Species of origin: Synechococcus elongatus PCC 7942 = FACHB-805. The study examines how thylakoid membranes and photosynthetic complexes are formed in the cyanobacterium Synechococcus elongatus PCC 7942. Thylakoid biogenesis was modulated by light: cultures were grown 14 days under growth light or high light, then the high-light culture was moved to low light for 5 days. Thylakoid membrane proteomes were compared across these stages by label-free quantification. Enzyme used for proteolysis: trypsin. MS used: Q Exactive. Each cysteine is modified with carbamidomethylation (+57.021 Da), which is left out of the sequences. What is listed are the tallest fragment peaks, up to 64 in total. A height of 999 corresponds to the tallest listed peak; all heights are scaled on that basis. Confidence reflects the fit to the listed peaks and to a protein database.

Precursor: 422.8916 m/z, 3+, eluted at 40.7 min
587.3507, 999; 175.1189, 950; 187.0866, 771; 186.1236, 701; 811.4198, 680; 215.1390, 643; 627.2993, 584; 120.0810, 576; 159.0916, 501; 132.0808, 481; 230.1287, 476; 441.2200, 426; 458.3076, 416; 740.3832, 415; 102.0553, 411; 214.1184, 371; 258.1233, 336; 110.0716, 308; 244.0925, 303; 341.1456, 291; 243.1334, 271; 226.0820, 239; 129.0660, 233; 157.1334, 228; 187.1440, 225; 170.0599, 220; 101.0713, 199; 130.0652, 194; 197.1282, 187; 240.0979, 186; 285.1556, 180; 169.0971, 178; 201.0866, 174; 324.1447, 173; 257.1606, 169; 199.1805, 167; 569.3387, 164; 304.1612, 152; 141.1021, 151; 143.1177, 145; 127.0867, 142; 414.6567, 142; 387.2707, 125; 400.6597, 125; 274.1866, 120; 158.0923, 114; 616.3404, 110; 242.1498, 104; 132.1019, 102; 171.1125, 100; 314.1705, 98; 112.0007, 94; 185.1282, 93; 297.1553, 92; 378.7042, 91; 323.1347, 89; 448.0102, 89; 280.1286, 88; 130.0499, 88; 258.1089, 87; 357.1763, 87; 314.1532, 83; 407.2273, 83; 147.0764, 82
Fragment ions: y1 +R (175.1189), y2 +E (304.1612), y3 +H (441.2200), y4 +W (627.2993), y4++ (314.1532), y5 +L (740.3832), y6 +A (811.4198), b2 +LE (243.1334), b3 +N (357.1763), y1-NH3 (158.0923), a2 (215.1390), int. NVA (285.1556), Imm-E (102.0553), Imm-H (110.0716), Imm-W (159.0916)
Peptide: LENVALWHER
Assignment confidence: 99%
Modifications: none | Molecular formula: C57H87N17O16 | Calculated mass: 1265.6517 Da | Error: +1.0 ppm | Bond coverage: 8 of 9 | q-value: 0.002 | Measured neutral mass: 1265.653 Da | Termini: one end was not made by the enzyme | Order taken from the database: L1-E2